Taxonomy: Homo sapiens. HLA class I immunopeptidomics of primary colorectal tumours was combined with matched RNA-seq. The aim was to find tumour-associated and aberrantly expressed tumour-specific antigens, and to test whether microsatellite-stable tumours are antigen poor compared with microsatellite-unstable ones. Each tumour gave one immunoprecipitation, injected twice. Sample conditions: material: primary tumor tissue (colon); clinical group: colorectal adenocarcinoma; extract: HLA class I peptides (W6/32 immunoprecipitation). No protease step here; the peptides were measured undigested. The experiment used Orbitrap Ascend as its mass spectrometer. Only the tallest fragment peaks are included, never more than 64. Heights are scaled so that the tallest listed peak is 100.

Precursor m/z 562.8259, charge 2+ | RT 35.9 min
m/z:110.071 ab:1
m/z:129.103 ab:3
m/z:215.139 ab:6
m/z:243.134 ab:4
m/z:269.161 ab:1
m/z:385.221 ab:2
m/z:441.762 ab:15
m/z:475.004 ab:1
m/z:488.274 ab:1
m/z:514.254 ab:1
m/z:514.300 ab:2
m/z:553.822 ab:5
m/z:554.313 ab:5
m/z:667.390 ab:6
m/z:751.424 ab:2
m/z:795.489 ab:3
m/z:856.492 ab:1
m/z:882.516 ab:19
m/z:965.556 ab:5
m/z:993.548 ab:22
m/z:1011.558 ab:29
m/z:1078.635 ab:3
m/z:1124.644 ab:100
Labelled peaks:
269.161: y2+ +HL
667.390: y5+ +IRE
795.489: y6+ +K
882.516: y7+ +S
441.762: y7++
1011.558: y8+ +E
243.134: b2+ +LE
856.492: b7+
993.548: b8+ +H
488.274: b8-H2O++
215.139: a2+
965.556: a8+
553.822: precursor-H2O++
1124.644: precursor+
110.071: immonium H
Candidates:
#1 LESKIREHL, probability 99%
Formula: C49H85N15O15
Error: +2.0 ppm
Matched intensity: 92%
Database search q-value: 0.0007
Protein match: Keratin, type I cytoskeletal 18 (KRT18, P05783)
Residues the ladder does not order: I5-E7